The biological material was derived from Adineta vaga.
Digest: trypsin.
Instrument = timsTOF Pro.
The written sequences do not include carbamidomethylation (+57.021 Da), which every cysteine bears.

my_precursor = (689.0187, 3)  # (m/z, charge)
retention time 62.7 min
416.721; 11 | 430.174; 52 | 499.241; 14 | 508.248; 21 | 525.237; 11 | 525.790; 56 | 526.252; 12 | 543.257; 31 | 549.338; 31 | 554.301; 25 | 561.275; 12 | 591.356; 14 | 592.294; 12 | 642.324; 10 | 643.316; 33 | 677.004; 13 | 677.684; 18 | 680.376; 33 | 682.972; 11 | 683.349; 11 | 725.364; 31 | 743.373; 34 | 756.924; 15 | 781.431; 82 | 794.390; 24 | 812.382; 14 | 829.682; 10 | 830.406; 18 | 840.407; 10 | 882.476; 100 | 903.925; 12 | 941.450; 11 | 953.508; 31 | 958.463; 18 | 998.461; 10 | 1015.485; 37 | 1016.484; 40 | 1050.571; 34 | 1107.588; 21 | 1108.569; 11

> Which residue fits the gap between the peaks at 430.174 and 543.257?
Spacing 113.083 -> leucine or isoleucine (L/I), residue mass 113.084.

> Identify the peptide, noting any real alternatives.
  EYHIVTSQGPATTMAFALK [99%]

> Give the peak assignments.
430.174  b3
499.241  b9-H2O²⁺
508.248  b9²⁺
525.237  b4-H2O
525.790  y10²⁺
543.257  b4
549.338  y5
554.301  y11²⁺
592.294  b11²⁺
642.324  b5
680.376  y6
683.349  precursor-NH3³⁺
725.364  b6-H2O
743.373  b6
781.431  y7
794.390  b15²⁺
812.382  b7-H2O
830.406  b7
882.476  y8
941.450  b8-NH3
953.508  y9
958.463  b8
998.461  b9-NH3
1015.485  b9
1016.484  b9 iso1
1050.571  y10
1107.588  y11

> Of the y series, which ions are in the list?
y5, y6, y7, y8, y9, y10 and y11.

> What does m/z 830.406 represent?
The annotation at m/z 830.406 is b7, which stands for the first 7 residues (EYHIVTS), charge 1+.

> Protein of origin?
DJ-1/PfpI domain-containing protein (XAT740_LOCUS30097, A0A815FD28, Adineta ricciae), residues 370 to 388; the same sequence is also encoded elsewhere (other genes: 2).

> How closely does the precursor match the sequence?
Referenced to the computed m/z of 689.0189, the error is -0.4 ppm.